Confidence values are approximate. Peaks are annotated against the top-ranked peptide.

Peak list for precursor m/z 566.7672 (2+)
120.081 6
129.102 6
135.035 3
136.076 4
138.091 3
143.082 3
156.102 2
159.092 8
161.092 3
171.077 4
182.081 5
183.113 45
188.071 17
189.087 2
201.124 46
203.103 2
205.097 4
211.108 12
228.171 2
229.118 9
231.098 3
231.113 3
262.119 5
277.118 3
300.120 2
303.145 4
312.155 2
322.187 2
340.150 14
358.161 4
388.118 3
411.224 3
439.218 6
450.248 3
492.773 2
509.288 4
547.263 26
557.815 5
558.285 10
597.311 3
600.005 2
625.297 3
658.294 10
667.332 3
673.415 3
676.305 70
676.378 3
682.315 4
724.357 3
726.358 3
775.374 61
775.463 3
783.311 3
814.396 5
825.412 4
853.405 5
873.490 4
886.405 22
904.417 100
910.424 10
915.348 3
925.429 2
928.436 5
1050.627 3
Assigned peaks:
y(7): 904.417
y(5): 676.305
y(6): 775.374
a(2): 201.124
y(4): 547.263
y(7)-H2O: 886.405
b(3)-H2O: 340.150
b(2)-H2O: 211.108
y(5)-H2O: 658.294
b(8)-H2O: 910.424
b(2): 229.118
imm. W: 159.092
b(4)-H2O: 439.218
y(2): 262.119
b(7)-H2O: 853.405
b(8): 928.436
y(1): 205.097
b(3): 358.161
b(6)-H2O: 724.357
Peptide: EVEVEREGW [firm, 99%]
Calculated monoisotopic mass: 1131.5197 Da
Error: +0.2 ppm
Share of listed intensity explained: 67%
From protein: Tripartite motif-containing protein 26 (TRIM26, Q12899)
Position in protein: 371-379
Taxon: Homo sapiens
Observed mass: 1131.520 Da
Stretches of unproven order: E1-V2, R6-E7

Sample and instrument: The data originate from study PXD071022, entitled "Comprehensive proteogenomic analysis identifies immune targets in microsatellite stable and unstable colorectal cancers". Sample species: Homo sapiens. Frozen tumour tissue was homogenised and lysed in CHAPS. MHC I complexes were immunoprecipitated with W6/32, eluted with acid and peptides desalted on C18 stage tips. Runs used a nanoLC Aurora 25 cm C18 column with a 106 min gradient on an Orbitrap Ascend in DDA mode. The peptides were analyzed without enzymatic digestion. Instrument = Orbitrap Ascend.